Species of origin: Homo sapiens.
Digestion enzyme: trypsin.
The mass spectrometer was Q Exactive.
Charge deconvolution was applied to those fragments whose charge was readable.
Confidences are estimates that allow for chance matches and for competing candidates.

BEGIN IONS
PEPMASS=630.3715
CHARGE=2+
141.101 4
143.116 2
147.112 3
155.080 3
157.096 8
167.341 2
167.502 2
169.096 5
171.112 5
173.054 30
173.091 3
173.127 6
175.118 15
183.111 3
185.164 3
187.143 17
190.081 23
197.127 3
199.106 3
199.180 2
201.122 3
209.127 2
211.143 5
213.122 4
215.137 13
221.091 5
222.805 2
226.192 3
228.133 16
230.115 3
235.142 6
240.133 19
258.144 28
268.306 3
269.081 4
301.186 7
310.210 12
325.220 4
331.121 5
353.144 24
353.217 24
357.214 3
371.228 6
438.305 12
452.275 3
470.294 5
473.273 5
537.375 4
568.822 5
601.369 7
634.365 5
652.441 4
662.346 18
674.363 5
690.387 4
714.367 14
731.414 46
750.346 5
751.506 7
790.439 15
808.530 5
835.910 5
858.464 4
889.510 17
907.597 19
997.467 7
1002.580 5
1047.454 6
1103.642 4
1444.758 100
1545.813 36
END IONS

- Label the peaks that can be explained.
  {"y2": 190.081, "y3": 353.144, "y6": 662.346, "y7": 790.439, "y8": 889.510, "y10": 1103.642, "b2": 157.096, "b3": 258.144, "b4": 371.228, "b5": 470.294, "b8": 808.530, "b9": 907.597, "y2-NH3": 173.054, "b3-H2O": 240.133, "b4-H2O": 353.217, "internal PIV": 310.210, "internal VKP": 325.220, "internal IVKP": 438.305, "internal PIVY": 473.273}

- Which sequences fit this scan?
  {"GVTIVKPIVYGN": "high, 99%"}